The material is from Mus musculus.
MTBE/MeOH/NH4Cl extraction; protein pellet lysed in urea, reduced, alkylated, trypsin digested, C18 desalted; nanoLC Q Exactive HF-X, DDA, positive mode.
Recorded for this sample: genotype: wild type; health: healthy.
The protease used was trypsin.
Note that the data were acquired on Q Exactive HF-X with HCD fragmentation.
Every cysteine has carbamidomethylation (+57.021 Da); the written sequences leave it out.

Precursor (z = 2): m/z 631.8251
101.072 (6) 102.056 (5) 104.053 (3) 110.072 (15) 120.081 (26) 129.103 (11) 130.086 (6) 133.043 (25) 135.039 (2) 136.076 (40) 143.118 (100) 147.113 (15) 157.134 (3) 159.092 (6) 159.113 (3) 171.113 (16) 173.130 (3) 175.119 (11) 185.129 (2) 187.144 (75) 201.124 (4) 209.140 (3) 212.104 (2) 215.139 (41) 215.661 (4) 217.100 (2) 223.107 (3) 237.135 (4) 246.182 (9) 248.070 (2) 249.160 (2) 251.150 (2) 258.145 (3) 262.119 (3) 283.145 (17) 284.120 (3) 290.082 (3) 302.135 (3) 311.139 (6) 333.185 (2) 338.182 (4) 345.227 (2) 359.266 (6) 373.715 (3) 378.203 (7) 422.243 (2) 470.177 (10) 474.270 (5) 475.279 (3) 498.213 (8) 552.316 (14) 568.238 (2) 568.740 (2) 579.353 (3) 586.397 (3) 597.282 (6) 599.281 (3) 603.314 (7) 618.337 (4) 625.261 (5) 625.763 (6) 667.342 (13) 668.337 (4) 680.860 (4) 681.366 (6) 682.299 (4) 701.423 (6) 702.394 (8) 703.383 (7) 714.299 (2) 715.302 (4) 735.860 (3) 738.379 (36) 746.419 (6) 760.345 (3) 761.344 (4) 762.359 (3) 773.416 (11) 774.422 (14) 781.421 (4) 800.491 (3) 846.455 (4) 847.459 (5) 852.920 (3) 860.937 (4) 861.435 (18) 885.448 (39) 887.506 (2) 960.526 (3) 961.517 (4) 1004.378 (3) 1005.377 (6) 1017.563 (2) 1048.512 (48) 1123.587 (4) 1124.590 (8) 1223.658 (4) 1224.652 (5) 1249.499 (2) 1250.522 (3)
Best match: TLYFADTYLR
Confidence: near certain, 98%
Modifications: none
Formula: C60H87N13O17
Calculated mass: 1261.6343 Da
Precursor error: +1.1 ppm
Matched intensity: 38%
Backbone bonds with an ion: 6 of 9
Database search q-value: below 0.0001
Protein match: LLGL scribble cell polarity complex component 2 (Llgl2, Q3TJ91)
Location: 717-726
Neutral mass: 1261.636 Da
Matched peaks:
y1 175.12
y4 552.32
y5 667.34
y6 738.38
y7 885.45
y8 1048.51
b2 215.14
b3 378.20
a2 187.14
F immonium 120.08
Y immonium 136.08
Likely co-fragmented peptide: HSMNPFCEIAVEEAVR/3 at m/z 630.29, with y3 345.23, y4 474.27, y5 603.31, y7 773.42